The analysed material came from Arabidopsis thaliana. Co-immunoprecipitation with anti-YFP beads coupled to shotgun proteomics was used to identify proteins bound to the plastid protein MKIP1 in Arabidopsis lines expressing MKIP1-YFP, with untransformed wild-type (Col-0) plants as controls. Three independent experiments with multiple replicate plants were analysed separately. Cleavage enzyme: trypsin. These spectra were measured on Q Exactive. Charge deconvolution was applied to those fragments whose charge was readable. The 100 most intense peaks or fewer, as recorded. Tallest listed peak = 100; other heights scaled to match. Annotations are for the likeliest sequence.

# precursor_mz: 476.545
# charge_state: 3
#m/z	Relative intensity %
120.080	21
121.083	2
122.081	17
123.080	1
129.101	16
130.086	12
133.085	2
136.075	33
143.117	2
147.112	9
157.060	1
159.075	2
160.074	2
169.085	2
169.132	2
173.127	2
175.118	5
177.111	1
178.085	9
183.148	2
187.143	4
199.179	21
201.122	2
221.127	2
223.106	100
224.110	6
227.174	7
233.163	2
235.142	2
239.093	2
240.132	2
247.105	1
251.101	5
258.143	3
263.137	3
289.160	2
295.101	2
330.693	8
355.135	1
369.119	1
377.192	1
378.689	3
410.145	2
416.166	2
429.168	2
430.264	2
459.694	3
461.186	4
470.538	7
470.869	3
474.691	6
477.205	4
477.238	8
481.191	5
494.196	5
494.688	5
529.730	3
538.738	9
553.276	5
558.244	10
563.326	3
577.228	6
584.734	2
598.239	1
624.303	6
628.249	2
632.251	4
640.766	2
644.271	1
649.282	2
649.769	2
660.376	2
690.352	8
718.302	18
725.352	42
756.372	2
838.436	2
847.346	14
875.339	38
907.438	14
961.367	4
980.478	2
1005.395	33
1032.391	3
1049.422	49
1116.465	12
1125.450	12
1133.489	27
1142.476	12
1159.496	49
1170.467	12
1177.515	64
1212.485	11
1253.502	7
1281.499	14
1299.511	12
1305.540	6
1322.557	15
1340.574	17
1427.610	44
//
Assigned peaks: none
Matches: no reliable match
Neutral mass: 1426.613 Da